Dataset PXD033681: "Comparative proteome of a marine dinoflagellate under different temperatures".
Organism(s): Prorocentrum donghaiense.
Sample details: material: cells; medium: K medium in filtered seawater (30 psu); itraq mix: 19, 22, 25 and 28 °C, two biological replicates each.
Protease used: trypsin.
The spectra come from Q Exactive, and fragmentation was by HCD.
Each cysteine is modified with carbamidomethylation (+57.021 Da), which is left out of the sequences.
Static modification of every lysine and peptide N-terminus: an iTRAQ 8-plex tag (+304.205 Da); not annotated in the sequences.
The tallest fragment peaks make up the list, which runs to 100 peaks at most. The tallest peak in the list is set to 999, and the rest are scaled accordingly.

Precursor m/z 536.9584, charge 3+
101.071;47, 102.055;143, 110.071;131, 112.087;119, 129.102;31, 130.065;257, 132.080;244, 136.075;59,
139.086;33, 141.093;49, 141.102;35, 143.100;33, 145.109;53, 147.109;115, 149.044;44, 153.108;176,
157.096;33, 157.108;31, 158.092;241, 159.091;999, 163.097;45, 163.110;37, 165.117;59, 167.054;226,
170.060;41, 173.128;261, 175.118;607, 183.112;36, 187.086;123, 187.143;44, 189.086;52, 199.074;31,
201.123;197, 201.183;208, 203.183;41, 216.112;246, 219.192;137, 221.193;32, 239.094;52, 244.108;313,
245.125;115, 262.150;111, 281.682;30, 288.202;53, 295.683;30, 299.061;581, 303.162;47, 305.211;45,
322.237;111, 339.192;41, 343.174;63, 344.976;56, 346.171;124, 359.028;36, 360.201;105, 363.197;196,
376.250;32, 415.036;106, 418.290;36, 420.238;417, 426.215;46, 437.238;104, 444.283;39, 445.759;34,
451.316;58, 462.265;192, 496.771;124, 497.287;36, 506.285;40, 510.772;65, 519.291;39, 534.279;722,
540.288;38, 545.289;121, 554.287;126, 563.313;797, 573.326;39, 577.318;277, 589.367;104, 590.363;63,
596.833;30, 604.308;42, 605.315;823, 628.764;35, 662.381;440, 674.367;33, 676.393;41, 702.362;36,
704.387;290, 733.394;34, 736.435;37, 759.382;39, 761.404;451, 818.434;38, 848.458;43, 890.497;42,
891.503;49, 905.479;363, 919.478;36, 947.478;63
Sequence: DNAVGWVTVTSR
P(correct): 0.99
Could also be: -
Elemental formula: C63[13C]7H113N20[15N]O22; Matched intensity: 63%; Bond coverage: 11 of 11; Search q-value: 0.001; Protein match: Uncharacterized protein (PCOR1329_LOCUS46357, A0ABN9U972); Residues: 47-58; Neutral mass: 1607.853 Da; Order taken from the database: none
Ions assigned:
159.091 immonium W
605.315 b_3+
563.313 y_5+
534.279 b_2+
175.118 y_1+
761.404 b_5+
662.381 y_6+
420.238 b_1+
905.479 y_8+
244.108 int GW
704.387 b_4+
577.318 a_3+
173.128 int VT-CO
216.112 int GW-CO
158.092 y_1-NH3+
201.123 int VT
363.197 y_3+
462.265 y_4+
346.171 y_3-NH3+
112.087 immonium R-NH3
245.125 y_2-NH3+
262.150 y_2+
947.478 b_6+
343.174 int VGW
189.086 int TS
305.211 cleaved tag
848.458 y_7+
676.393 a_4+
506.285 a_2+
183.112 int VT-H2O
157.096 int VG
129.102 int VG-CO
157.108 y_1-H2O+